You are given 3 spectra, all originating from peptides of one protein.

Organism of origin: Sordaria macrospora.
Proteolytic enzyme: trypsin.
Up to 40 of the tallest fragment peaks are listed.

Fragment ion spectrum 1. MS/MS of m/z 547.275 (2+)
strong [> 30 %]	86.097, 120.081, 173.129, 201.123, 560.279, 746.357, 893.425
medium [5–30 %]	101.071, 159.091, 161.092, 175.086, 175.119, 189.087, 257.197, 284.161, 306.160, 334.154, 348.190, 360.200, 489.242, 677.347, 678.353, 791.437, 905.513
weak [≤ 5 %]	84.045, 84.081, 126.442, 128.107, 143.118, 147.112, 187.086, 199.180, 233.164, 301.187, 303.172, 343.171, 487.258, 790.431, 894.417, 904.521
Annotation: 175.119 y1; 360.200 y3; 489.242 y4; 560.279 y5; 746.357 y6; 893.425 y7; 201.123 b2; 348.190 b3; 343.171 y3-NH3; 173.129 a2; 306.160 int FW-CO; 334.154 int FW; 84.045 E-H2O immonium; 120.081 F immonium; 159.091 W immonium
Sequences that fit: {"TVFWAENAR": "very strong, 99%"}

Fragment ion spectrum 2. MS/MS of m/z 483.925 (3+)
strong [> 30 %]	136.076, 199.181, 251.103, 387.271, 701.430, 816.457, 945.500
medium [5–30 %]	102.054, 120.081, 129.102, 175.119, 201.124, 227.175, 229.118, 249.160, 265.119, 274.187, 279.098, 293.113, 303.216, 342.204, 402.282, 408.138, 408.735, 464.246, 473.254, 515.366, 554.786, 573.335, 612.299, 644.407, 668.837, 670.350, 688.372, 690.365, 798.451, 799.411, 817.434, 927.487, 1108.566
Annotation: 303.216 y2; 402.282 y3; 515.366 y4; 644.407 y5; 701.430 y6; 816.457 y7; 408.735 y7^2+; 945.500 y8; 473.254 y8^2+; 1108.566 y9; 554.786 y9^2+; 612.299 y10^2+; 668.837 y11^2+; 227.175 b2; 342.204 b3; 129.102 y1-H2O; 798.451 y7-H2O; 927.487 y8-H2O; 464.246 y8-H2O^2+; 199.181 a2; 201.124 int LD-CO; 229.118 int LD; 251.103 int DY-CO; 265.119 int YE-CO; 279.098 int DY; 293.113 int YE; 408.138 int DYE; 102.054 E immonium; 136.076 Y immonium
Sequences that fit: {"ILDYEN[+0.9840]GEIVRK": "very strong, 99%"}

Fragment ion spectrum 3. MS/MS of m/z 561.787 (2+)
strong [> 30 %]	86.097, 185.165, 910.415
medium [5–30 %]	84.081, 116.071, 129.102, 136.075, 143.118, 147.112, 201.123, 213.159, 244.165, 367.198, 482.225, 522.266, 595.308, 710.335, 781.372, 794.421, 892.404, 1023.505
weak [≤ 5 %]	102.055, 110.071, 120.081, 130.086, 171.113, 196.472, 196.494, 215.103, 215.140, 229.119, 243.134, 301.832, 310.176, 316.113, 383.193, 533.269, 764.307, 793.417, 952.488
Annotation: 147.112 y1; 310.176 y2; 367.198 y3; 482.225 y4; 595.308 y5; 710.335 y6; 781.372 y7; 910.415 y8; 1023.505 y9; 213.159 b2; 129.102 y1-H2O; 130.086 y1-NH3; 892.404 y8-H2O; 185.165 a2; 201.123 int DL-CO; 215.140 int IE-CO; 229.119 int DL; 243.134 int IE; 316.113 int EAD; 84.081 K-NH3 immonium; 86.097 L/I immonium; 102.055 E immonium; 136.075 Y immonium
Sequences that fit: {"VIEADLDGYK": "very strong, 99%"}

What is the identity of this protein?
V-type proton ATPase subunit H (SMACR_04272, A0A8S9A232).

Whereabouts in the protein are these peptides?
VIEADLDGYK (54-63), TVFWAENAR (384-392), ILDYENGEIVRK (394-405).

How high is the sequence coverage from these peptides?
6% coverage, from 31 of 481 residues.